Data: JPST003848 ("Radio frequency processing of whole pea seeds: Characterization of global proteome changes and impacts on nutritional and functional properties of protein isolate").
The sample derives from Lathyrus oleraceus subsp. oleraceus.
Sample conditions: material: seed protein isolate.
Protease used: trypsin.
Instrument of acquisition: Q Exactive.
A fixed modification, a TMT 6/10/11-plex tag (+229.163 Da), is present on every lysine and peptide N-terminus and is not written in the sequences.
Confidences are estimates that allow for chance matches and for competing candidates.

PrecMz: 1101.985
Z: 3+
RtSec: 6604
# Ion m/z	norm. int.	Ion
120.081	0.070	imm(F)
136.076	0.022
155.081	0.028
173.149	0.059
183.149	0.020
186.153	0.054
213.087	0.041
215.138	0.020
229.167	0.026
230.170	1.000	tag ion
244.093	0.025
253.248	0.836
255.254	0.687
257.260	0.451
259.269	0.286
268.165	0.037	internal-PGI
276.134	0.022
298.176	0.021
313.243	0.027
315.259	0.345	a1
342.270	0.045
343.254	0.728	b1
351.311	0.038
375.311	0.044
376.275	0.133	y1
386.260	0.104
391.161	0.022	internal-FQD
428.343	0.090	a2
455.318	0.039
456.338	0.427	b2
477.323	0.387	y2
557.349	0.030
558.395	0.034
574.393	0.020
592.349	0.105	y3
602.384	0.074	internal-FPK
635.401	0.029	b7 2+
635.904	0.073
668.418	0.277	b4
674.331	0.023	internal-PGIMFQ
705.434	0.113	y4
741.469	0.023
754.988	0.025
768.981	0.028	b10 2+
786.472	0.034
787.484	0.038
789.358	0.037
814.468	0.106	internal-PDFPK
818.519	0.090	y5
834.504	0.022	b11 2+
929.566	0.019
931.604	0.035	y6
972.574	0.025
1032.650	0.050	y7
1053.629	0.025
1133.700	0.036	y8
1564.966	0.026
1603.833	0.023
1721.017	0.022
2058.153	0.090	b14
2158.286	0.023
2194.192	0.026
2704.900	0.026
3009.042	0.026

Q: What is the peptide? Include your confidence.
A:
- IIPDFPKPGIMFQDITTLLLDTK - 99%

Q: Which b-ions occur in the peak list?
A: b1, b2, b4, b7, b10, b11 and b14.

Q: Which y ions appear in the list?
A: y1, y2, y3, y4, y5, y6, y7 and y8.